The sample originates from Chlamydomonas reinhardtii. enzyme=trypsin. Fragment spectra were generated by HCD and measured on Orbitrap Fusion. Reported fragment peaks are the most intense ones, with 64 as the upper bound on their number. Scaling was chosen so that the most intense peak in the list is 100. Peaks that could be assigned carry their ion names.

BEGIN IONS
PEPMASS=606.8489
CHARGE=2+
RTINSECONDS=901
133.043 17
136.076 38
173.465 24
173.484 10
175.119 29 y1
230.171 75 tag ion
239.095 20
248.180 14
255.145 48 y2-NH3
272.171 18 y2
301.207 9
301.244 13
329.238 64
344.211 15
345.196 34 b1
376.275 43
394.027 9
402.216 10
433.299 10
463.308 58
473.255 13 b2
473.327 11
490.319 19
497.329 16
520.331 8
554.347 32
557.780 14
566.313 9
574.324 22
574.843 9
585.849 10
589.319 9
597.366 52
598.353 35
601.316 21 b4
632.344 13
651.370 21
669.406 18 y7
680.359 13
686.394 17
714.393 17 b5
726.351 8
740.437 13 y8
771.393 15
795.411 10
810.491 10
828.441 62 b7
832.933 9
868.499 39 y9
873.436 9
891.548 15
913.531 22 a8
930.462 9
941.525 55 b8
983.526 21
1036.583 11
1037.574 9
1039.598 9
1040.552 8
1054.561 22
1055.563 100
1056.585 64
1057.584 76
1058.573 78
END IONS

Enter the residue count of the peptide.
Peptide length = 10 residues.

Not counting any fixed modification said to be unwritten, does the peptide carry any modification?
Yes. Modification list: a TMT 6/10/11-plex tag on the N-terminus.

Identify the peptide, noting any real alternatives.
  [TMT6plex]-DQAGLGGLPR, confident